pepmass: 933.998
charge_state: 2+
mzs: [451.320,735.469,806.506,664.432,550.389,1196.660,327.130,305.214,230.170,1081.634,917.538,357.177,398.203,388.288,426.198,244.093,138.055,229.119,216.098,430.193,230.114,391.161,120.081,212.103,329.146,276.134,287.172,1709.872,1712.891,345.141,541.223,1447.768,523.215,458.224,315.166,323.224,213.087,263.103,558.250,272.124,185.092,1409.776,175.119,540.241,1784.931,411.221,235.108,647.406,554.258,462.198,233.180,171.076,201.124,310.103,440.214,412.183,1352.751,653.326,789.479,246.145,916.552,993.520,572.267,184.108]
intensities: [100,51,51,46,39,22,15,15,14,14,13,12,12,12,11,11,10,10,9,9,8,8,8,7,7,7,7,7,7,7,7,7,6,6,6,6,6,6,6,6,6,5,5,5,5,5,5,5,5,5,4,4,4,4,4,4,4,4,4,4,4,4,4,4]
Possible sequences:
- LDQTGGVDFQAANVK[+304.2071], 0.99
Elemental formula: C75[13C]7H132N20[15N]2O27 | Monoisotopic mass: 1865.9808 Da | Matched intensity: 74% | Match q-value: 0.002 | Order taken from the database: L1-D2, F9-Q10
Marked peaks: 451.320 is y(1) | 550.389 is y(2) | 664.432 is y(3) | 735.469 is y(4) | 806.506 is y(5) | 1081.634 is y(7) | 1196.660 is y(8) | 1352.751 is y(10) | 1409.776 is y(11) | 229.119 is b(2) | 357.177 is b(3) | 458.224 is b(4) | 572.267 is b(6) | 647.406 is y(3)-NH3 | 789.479 is y(5)-NH3 | 917.538 is y(6)-NH3 | 440.214 is b(4)-H2O | 554.258 is b(6)-H2O | 653.326 is b(7)-H2O | 201.124 is a(2) | 212.103 is int. QT-H2O | 216.098 is int. TGG | 230.114 is int. QT | 235.108 is int. DF-CO | 244.093 is int. DQ | 263.103 is int. DF | 272.124 is int. GVD | 276.134 is int. FQ | 315.166 is int. TGGV | 327.130 is int. DQT-H2O | 329.146 is int. GGVD | 345.141 is int. DQT | 391.161 is int. DFQ | 462.198 is int. DFQA | 120.081 is F immonium | 305.214 is intact tag

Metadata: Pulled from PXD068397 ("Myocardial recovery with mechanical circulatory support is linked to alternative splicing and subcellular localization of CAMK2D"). The origin of the sample is Homo sapiens. Digestion enzyme: trypsin. Instrument = Q Exactive HF-X. Note that fragments of known charge are reported as if singly charged.